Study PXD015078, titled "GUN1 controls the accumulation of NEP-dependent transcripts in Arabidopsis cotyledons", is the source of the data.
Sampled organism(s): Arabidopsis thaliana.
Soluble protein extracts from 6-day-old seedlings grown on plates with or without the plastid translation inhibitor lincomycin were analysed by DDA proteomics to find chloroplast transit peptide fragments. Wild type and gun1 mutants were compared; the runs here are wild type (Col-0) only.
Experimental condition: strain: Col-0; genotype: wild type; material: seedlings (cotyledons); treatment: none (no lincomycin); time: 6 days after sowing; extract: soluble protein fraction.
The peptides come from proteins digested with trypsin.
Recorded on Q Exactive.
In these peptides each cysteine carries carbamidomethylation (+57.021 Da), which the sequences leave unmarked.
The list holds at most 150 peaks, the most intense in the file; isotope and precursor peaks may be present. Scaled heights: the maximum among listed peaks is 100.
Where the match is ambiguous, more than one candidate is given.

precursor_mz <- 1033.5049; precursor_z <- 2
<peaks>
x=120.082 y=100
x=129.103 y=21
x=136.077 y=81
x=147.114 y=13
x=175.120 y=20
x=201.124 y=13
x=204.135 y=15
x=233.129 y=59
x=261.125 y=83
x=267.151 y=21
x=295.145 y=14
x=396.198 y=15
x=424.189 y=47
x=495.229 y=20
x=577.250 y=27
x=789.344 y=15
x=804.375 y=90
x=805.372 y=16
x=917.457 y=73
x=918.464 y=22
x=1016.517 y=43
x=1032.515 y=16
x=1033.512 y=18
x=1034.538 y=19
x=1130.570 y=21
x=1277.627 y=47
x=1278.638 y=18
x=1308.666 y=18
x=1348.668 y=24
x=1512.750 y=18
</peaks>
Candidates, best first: {"FFPYYAFNVLGGLDEEGK": 0.99}
Molecular formula: C100H136N20O28
Theoretical neutral mass: 2064.9833 Da
Mass error: +5.8 ppm
Protein: Proteasome subunit beta type-1 (PBF1, P42742)
Marked peaks:
ion	m/z
Imm-F	120.082
y1-H2O	129.103
Imm-Y	136.077
y1	147.114
y2	204.135
int PY-CO	233.129
int PY	261.125
a2	267.151
b2	295.145
int PYY	424.189
y5	577.250
y8	804.375
y8 13C	805.372
y9	917.457
y9 13C	918.464
y10	1016.517
y11	1130.570
y12	1277.627
y12 13C	1278.638
y13	1348.668